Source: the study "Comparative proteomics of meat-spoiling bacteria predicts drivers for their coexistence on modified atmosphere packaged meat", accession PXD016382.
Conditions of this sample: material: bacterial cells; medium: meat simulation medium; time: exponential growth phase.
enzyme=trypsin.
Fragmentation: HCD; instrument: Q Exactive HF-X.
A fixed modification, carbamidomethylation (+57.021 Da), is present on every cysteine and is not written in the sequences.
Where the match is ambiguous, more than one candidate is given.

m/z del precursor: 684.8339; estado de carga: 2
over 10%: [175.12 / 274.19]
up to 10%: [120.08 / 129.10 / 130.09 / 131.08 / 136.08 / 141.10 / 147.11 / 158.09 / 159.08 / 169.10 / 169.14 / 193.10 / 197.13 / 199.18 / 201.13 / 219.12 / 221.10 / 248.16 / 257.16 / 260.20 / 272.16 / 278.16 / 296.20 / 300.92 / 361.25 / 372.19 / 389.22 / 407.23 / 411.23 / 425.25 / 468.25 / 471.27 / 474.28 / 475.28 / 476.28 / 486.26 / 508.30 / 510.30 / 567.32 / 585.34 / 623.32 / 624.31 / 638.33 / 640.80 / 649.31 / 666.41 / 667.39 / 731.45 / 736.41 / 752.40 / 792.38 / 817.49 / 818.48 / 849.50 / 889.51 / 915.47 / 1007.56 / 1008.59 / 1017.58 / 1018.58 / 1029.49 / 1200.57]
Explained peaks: y1 +K (147.11), y2 +T (248.16), y3 +L (361.25), y6 +DEF (752.40), y7 +Y (915.47), y8 +N (1029.49), y10 +GN (1200.57), y11^2 +P (649.31), b2 +AP (169.10), y1-H2O (129.10), y1-NH3 (130.09), y11-NH3^2 (640.80), a2 (141.10), Imm-F (120.08), Imm-Y (136.08)
Rank 1: APGNNYDEFLTK
Posterior probability: 90%
Close rivals: none close
PTMs: none
Formula: C61H89N15O21
Calculated monoisotopic mass: 1367.6357 Da
Error: +12.8 ppm
Matched intensity: 15%
Taxon: Brochothrix thermosphacta
Measured neutral mass: 1367.653 Da